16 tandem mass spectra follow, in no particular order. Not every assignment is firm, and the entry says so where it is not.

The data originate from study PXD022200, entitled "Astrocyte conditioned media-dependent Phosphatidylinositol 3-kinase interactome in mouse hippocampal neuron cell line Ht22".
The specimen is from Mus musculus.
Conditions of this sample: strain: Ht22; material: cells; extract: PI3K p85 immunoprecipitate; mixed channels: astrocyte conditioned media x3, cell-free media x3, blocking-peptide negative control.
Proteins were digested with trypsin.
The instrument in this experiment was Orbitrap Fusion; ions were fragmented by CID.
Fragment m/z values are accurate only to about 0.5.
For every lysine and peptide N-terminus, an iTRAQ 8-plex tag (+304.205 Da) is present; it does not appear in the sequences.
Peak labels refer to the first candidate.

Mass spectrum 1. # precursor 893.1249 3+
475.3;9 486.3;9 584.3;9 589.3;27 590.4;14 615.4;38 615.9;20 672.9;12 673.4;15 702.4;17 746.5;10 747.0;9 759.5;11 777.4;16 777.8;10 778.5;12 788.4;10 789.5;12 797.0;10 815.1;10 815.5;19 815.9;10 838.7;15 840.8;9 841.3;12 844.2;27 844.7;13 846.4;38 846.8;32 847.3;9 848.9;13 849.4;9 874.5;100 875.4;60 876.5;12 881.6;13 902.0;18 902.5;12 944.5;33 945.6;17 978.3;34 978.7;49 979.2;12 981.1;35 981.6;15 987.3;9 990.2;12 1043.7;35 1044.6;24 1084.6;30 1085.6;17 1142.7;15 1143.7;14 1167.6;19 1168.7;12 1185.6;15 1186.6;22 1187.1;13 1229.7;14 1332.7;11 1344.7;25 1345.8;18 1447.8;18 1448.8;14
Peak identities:
| m/z | ion |
|---|---|
| 475.3 | y3 +HYR |
| 589.3 | y4 +N |
| 702.4 | y5 +I |
| 815.5 | y6 +L |
| 944.5 | y7 +E |
| 1043.7 | y8 +V |
| 1142.7 | y9 +V |
| 1229.7 | y10 +S |
| 615.4 | y10^2 |
| 1344.7 | y11 +N(deam) |
| 672.9 | y11^2 |
| 746.5 | y12^2 +F |
| 797.0 | y13^2 +T |
| 902.0 | y15^2 +PL |
| 759.5 | b4 |
| 874.5 | b5 +D |
| 1084.6 | b7 +PL |
| 1185.6 | b8 +T |
| 1332.7 | b9 +F |
| 1447.8 | b10 +N(deam) |
| 875.4 | b5 13C |
| 945.6 | y7 13C |
| 1085.6 | b7 13C |
| 1143.7 | y9 13C |
| 1345.8 | y11 13C |
| 1448.8 | b10 13C |
Top hit: YGFSDPLTFN(deam)SVVELINHYR selected as M+1
Certainty: 0.90
Alternatives: -

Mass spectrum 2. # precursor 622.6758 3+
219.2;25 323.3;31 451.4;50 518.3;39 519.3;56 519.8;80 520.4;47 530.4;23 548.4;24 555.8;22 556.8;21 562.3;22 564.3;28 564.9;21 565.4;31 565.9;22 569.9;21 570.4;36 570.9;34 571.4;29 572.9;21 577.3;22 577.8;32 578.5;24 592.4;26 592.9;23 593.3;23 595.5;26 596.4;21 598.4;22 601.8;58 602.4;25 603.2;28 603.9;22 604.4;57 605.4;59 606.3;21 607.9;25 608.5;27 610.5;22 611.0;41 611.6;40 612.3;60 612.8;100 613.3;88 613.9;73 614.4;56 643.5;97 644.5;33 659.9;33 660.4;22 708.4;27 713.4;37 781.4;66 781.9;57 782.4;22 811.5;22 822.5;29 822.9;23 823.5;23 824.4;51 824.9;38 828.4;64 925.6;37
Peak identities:
| m/z | ion |
|---|---|
| 451.4 | y1 +K |
| 598.4 | y2 +M(ox) |
| 713.4 | y3 +D |
| 828.4 | y4 +D |
| 612.8 | y8^2 |
| 530.4 | b3 +PGA |
| 643.5 | b4 +L |
| 925.6 | b7 +PAN |
| 519.8 | b8^2 +L |
| 577.8 | b9^2 +D |
| 708.4 | b11^2 +DM(ox) |
| 811.5 | b6 or y4-17 |
| 644.5 | b4 13C |
Top hit: PGALPANLDDM(ox)K
Certainty: 0.99
Alternatives: -

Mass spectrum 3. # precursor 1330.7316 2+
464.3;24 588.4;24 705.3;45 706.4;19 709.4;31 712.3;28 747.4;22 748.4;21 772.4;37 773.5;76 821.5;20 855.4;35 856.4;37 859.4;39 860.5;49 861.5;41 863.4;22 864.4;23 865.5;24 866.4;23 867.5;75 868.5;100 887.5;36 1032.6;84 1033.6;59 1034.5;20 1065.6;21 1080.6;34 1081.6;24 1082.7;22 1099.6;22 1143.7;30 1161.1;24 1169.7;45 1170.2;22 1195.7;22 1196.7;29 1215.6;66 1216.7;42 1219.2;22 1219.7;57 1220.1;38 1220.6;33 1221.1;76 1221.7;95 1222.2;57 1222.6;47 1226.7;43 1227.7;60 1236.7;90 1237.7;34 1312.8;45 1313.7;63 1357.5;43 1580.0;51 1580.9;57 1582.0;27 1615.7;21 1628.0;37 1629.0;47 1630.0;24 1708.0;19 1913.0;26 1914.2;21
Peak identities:
| m/z | ion |
|---|---|
| 821.5 | y4 |
| 1080.6 | y6 +QM |
| 1195.7 | y7 +D |
| 1628.0 | y8 +K |
| 1913.0 | y11 +GLD |
| 747.4 | b4 |
| 1032.6 | b7 +GLD |
| 1580.0 | b9 +KD |
| 1708.0 | b10 +Q |
| 1033.6 | b7 13C |
| 1081.6 | y6 13C |
| 1580.9 | b9 13C |
| 1914.2 | y11 13C |
Top hit: AELEGLDKDQMLQEK selected as M+1
Certainty: 0.75
Alternatives: -

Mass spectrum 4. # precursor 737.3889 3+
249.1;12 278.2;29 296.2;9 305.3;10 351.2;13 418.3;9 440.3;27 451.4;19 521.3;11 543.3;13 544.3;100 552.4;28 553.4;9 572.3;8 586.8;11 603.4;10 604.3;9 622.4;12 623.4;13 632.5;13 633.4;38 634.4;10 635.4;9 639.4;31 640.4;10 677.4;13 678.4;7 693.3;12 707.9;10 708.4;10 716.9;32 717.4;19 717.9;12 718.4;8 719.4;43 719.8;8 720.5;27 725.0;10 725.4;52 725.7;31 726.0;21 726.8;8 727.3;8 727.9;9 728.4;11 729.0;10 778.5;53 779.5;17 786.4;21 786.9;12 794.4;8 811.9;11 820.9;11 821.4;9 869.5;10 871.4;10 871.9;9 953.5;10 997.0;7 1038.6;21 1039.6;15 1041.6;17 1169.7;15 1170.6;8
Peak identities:
| m/z | ion |
|---|---|
| 451.4 | y1 +K |
| 552.4 | y2 +T |
| 639.4 | y3 +S |
| 869.5 | y5 +ET |
| 1041.6 | y7 +N(deam)G |
| 521.3 | y7^2 |
| 586.8 | y8^2 +M |
| 716.9 | y10^2 +PY |
| 418.3 | b1 +I |
| 677.4 | b4 +STA |
| 778.5 | b5 +T |
| 1038.6 | b7 +PY |
| 1169.7 | b8 +M |
| 786.4 | b12^2 |
| 622.4 | y3-17 |
| 871.4 | b14-18^2 |
| 553.4 | y2 13C |
| 640.4 | y3 13C |
| 678.4 | b4 13C |
| 779.5 | b5 13C |
| 1039.6 | b7 13C |
| 1170.6 | b8 13C |
Top hit: ISTATPYMN(deam)GETSTK
Certainty: 0.95
Alternatives: -

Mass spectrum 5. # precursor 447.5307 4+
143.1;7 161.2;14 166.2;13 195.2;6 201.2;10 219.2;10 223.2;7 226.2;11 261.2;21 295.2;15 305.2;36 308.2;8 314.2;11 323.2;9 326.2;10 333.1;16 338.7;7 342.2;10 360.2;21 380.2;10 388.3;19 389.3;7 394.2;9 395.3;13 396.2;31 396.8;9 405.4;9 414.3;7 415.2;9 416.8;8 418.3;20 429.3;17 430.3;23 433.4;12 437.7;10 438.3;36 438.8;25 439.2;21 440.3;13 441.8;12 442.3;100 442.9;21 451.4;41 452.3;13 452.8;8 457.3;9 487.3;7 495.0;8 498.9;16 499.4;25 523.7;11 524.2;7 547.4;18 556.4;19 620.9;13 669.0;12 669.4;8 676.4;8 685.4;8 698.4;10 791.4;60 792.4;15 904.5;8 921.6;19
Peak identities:
| m/z | ion |
|---|---|
| 451.4 | y1 +K |
| 442.3 | y2^2 +K |
| 498.9 | y3^2 +L |
| 556.4 | y4^2 +D |
| 620.9 | y5^2 +E |
| 414.3 | y5^3 |
| 685.4 | y6^2 +E |
| 418.3 | b1 +L |
| 547.4 | b2 +E |
| 676.4 | b3 +E |
| 338.7 | b3^2 |
| 791.4 | b4 +D |
| 396.2 | b4^2 |
| 904.5 | b5 +L |
| 452.8 | b5^2 |
| 669.0 | b6^2 +K |
| 433.4 | y1-18 |
| 452.3 | y1 13C |
| 792.4 | b4 13C |
Top hit: LEEDLKK
Certainty: 0.90
Alternatives: -

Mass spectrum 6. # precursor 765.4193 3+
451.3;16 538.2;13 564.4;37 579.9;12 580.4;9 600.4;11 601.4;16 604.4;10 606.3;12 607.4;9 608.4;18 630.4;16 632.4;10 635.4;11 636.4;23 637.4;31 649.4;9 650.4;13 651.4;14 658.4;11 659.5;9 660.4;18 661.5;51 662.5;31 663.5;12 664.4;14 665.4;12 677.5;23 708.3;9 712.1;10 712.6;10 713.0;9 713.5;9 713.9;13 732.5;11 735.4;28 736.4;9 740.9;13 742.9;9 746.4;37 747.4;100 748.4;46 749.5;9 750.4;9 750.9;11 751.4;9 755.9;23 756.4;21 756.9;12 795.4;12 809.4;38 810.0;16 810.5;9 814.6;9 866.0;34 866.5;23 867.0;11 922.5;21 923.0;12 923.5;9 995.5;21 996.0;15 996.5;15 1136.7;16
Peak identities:
| m/z | ion |
|---|---|
| 451.3 | y1 +K |
| 564.4 | y2 +I |
| 677.5 | y3 +L |
| 814.6 | y4 +H |
| 579.9 | y7^2 +NTE |
| 637.4 | y8^2 +D |
| 795.4 | y12^2 |
| 608.4 | b2 +RF |
| 1136.7 | b8 |
| 740.9 | b11^2 +NTE |
| 809.4 | b12^2 +H |
| 866.0 | b13^2 +L |
| 922.5 | b14^2 +I |
Top hit: RFPAASSDNTEHLIK
Certainty: 0.99
Alternatives: -

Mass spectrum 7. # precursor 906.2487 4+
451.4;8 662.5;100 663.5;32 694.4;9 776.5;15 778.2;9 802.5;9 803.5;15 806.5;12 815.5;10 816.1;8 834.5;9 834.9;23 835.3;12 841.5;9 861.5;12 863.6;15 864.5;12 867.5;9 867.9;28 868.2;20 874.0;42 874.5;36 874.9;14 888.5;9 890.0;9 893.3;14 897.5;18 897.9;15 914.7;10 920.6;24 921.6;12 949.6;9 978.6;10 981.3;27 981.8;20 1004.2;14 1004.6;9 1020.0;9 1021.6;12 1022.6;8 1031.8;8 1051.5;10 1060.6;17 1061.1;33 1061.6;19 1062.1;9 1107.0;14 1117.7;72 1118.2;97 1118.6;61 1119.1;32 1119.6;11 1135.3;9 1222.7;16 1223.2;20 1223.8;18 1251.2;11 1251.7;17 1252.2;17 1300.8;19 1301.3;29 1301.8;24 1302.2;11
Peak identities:
| m/z | ion |
|---|---|
| 451.4 | y1 +K |
| 662.5 | y3 +PN |
| 776.5 | y4 +N |
| 920.6 | y6 +GS |
| 1021.6 | y7 +T |
| 890.0 | b13^2 |
| 1004.2 | b15^2 +DL |
| 1060.6 | b16^2 +L |
| 1117.7 | b17^2 +N |
| 1222.7 | b19^2 +PI |
| 1251.2 | b20^2 +G |
| 1300.8 | b21^2 +V |
| 863.6 | y5 or b5 |
| 663.5 | y3 13C |
| 921.6 | y6 13C |
| 1022.6 | y7 13C |
Top hit: M(ox)ALNLWPVPHGLEDLLNPIGVTGSNPNK selected as M+1
Certainty: 0.70
Alternatives: M(ox)ALN(deam)LWPVPHGLEDLLNPIGVTGSNPNK - 0.10; M(ox)ALNLWPVPHGLEDLLN(deam)PIGVTGSNPNK - 0.05

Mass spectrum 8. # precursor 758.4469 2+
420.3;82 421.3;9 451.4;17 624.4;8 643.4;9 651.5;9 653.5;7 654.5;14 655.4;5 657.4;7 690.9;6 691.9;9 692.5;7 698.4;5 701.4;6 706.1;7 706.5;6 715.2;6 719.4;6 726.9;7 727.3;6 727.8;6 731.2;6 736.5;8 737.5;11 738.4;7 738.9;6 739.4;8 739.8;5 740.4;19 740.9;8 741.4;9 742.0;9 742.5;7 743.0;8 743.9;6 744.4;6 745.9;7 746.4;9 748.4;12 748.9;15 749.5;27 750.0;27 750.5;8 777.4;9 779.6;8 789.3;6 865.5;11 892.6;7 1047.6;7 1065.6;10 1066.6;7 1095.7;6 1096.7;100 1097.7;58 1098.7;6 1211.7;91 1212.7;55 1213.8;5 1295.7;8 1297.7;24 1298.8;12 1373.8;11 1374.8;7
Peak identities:
| m/z | ion |
|---|---|
| 451.4 | y1 +K |
| 651.5 | y3 +SL |
| 779.6 | y4 +Q |
| 892.6 | y5 +I |
| 1096.7 | y7 +GF |
| 420.3 | b1 +N(deam) |
| 624.4 | b3 +GF |
| 737.5 | b4 +I |
| 865.5 | b5 +Q |
| 1065.6 | b7 +SL |
| 719.4 | b4-18 |
| 1047.6 | b7-18 |
| 749.5 | p-18^2 |
| 421.3 | b1 13C |
| 1066.6 | b7 13C |
| 1097.7 | y7 13C |
Top hit: N(deam)GFIQSLK
Certainty: 0.95
Alternatives: -

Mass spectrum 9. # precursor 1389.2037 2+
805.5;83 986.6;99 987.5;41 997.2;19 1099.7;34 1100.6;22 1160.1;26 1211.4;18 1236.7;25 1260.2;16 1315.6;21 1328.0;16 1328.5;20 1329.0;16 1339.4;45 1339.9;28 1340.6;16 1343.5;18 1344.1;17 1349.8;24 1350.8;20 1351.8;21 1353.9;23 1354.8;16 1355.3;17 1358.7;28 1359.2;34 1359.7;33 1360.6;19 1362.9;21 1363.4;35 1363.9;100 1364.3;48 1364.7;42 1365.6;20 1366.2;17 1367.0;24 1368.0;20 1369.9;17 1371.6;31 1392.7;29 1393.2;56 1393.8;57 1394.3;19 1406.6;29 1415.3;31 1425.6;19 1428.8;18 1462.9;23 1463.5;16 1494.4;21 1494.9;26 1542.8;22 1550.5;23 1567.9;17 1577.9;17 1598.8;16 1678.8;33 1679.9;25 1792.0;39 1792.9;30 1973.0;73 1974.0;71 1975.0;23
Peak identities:
| m/z | ion |
|---|---|
| 986.6 | y8 |
| 1099.7 | y9 +L |
| 1236.7 | y10 +H |
| 1349.8 | y11 +L |
| 1462.9 | y12 +I |
| 1973.0 | y16 |
| 805.5 | b4 |
| 1315.6 | b8 |
| 1428.8 | b9 +I |
| 1678.8 | b11 +LH |
| 1792.0 | b12 +L |
| 987.5 | y8 13C |
| 1100.6 | y9 13C |
| 1350.8 | y11 13C |
| 1679.9 | b11 13C |
| 1792.9 | b12 13C |
| 1974.0 | y16 13C |
Top hit: EQQN(deam)AFYEILHLPNLTEEQR
Certainty: 0.80
Alternatives: -

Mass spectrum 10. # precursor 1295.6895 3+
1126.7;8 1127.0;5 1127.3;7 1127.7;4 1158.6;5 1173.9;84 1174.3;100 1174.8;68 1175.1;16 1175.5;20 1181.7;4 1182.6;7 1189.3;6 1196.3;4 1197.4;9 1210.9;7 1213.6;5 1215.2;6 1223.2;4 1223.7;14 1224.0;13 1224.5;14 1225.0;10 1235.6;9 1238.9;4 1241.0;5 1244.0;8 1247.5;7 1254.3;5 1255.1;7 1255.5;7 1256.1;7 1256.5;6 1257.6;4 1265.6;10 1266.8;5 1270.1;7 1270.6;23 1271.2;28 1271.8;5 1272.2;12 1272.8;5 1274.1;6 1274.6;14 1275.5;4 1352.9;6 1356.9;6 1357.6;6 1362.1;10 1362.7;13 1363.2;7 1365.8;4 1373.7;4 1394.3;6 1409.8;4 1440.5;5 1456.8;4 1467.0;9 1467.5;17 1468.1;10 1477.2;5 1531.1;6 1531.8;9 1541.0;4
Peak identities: nothing assigned
Top hit: unknown

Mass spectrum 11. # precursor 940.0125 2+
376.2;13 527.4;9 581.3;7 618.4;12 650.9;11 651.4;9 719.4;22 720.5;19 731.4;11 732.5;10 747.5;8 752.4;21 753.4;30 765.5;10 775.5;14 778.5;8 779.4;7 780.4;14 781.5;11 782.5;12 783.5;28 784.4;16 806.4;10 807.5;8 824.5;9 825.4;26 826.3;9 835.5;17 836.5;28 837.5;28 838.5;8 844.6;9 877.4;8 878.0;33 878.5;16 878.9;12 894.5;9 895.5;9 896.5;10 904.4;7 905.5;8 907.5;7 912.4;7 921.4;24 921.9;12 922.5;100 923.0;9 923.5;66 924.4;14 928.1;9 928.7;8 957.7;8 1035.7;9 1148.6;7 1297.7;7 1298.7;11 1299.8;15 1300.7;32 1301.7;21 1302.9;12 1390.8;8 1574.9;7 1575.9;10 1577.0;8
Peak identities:
| m/z | ion |
|---|---|
| 835.5 | y6 |
| 922.5 | y7 +S |
| 1035.7 | y8 +I |
| 1148.6 | y9 +L |
| 1390.8 | y11 +EI |
| 752.4 | y12^2 +I |
| 376.2 | b1 +A |
| 618.4 | b3 +IE |
| 731.4 | b4 +I |
| 844.6 | b5 +L |
| 957.7 | b6 +I |
| 1575.9 | b11 |
| 904.4 | y7-18 |
| 905.5 | y7-17 |
| 1577.0 | b11 13C |
Top hit: AIEILISTEWN(deam)ER
Certainty: 0.90
Alternatives: -

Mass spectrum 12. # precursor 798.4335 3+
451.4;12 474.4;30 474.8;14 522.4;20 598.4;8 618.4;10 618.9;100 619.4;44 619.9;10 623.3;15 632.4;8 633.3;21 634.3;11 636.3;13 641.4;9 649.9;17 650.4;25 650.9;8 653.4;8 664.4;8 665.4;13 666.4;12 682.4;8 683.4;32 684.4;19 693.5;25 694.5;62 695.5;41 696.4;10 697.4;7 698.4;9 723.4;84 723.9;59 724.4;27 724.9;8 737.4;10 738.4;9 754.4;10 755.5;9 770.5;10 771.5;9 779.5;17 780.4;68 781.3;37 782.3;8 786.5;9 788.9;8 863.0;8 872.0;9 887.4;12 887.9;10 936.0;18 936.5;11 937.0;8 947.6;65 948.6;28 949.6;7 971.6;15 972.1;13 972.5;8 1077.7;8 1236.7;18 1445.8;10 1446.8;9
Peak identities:
| m/z | ion |
|---|---|
| 451.4 | y1 +K |
| 522.4 | y2 +A |
| 650.4 | y3 +Q |
| 947.6 | y6 +PSL |
| 474.4 | y6^2 |
| 653.4 | y15^3 |
| 623.3 | b8^2 |
| 1445.8 | b10 +AE |
| 723.4 | b10^2 |
| 872.0 | b13^2 +PSL |
| 936.0 | b14^2 +Q |
| 971.6 | b15^2 +A |
| 632.4 | y3-18 |
| 633.3 | y3-17 |
| 649.9 | b9-18^2 |
| 863.0 | b13-18^2 |
| 634.3 | y3-17 13C |
| 948.6 | y6 13C |
| 1446.8 | b10 13C |
Top hit: MHILEETSAEPSLQAK selected as M+1
Certainty: 0.90
Alternatives: -

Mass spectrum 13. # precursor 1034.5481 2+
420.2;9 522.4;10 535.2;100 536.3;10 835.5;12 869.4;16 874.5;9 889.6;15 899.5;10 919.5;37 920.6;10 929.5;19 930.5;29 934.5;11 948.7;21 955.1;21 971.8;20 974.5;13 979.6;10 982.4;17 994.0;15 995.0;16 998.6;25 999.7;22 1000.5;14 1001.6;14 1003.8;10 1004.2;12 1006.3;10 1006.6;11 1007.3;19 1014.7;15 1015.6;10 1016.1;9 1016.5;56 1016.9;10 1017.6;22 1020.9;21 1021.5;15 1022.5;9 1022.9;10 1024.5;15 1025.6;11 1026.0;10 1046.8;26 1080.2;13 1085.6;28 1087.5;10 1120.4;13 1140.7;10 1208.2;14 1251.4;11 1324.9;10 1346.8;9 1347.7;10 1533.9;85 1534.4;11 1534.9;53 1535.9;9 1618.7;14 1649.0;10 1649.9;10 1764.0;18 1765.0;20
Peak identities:
| m/z | ion |
|---|---|
| 522.4 | y2 +AK |
| 835.5 | y5 +LAE |
| 948.7 | y6 +L |
| 1533.9 | y12 |
| 1649.0 | y13 +D |
| 420.2 | b1 +D |
| 535.2 | b2 +D |
| 934.5 | b6 |
| 1120.4 | b8 +AN(deam) |
| 1346.8 | b10 +LL |
| 536.3 | b2 13C |
| 1649.9 | y13 13C |
Top hit: DDPSQSAN(deam)LLAEAK
Certainty: 0.80
Alternatives: DDPSQ(deam)SANLLAEAK - 0.15

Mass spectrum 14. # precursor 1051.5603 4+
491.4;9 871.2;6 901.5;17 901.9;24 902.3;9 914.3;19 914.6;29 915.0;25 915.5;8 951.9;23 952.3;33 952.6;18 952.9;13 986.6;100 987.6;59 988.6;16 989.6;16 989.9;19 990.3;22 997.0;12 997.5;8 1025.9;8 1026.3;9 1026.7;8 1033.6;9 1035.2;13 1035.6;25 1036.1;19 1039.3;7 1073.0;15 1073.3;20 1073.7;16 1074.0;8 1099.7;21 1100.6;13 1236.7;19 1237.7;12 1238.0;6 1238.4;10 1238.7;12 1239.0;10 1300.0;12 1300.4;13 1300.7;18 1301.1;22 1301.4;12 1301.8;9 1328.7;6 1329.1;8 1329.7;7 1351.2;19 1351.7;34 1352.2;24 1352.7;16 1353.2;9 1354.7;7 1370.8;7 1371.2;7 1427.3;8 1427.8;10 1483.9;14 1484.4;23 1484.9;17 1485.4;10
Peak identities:
| m/z | ion |
|---|---|
| 986.6 | y8 |
| 1099.7 | y9 +L |
| 1238.4 | y25^3 |
| 491.4 | b2 +AD |
| 1371.2 | b15^2 |
| 1427.3 | b16^2 +I |
| 1483.9 | b17^2 +L |
| 989.9 | b17^3 |
| 1073.3 | b19^3 +HL |
| 1301.1 | b25^3 |
| 1236.7 | y10 or y20^2 |
| 987.6 | y8 13C |
| 1100.6 | y9 13C |
Top hit: ADNKFNKEQQNAFYEILHLPNLTEEQR selected as M+1
Certainty: 0.15
Alternatives: ADNKFNKEQQNAFYEILHLPNLTEEQ(deam)R - 0.15; ADNKFN(deam)KEQQNAFYEILHLPNLTEEQR - 0.10; ADNKFNKEQQNAFYEILHLPN(deam)LTEEQR - 0.10

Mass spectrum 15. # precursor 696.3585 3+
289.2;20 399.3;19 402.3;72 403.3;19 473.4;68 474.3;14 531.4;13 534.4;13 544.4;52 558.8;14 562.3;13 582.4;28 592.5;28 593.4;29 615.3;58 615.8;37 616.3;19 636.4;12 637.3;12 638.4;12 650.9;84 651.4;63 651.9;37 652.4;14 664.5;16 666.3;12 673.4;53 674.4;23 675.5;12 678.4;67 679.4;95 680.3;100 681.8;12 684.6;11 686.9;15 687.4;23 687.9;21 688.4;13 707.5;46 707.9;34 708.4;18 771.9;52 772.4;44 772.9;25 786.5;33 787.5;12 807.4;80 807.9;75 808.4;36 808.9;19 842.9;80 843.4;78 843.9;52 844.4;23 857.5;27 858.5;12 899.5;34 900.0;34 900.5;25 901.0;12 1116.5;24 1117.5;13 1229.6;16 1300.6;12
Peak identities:
| m/z | ion |
|---|---|
| 289.2 | y2 +NR |
| 402.3 | y3 +I |
| 473.4 | y4 +A |
| 544.4 | y5 +A |
| 673.4 | y6 +E |
| 786.5 | y7 +I |
| 857.5 | y8 +A |
| 680.3 | y12^2 |
| 1116.5 | b6 |
| 558.8 | b6^2 |
| 1229.6 | b7 +I |
| 615.3 | b7^2 |
| 1300.6 | b8 +A |
| 650.9 | b8^2 |
| 707.5 | b9^2 +I |
| 771.9 | b10^2 +E |
| 807.4 | b11^2 +A |
| 842.9 | b12^2 +A |
| 899.5 | b13^2 +I |
| 403.3 | y3 13C |
| 474.3 | y4 13C |
| 674.4 | y6 13C |
| 787.5 | y7 13C |
| 858.5 | y8 13C |
| 1117.5 | b6 13C |
Top hit: MYEQEMIAIEAAINR selected as M+1
Certainty: 0.90
Alternatives: -

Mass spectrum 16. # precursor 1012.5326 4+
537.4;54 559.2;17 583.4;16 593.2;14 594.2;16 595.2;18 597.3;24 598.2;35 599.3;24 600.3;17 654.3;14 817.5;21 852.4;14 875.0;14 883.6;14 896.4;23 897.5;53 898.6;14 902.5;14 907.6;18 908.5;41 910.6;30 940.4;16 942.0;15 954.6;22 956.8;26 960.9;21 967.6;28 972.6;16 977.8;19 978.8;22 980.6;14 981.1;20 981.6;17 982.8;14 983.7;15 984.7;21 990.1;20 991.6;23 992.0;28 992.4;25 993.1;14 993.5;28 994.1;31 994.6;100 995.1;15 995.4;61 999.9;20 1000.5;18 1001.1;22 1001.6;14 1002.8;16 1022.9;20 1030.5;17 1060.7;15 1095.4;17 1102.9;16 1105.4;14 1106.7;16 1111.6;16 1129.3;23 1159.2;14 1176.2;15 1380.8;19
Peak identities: nothing assigned
Top hit: unassigned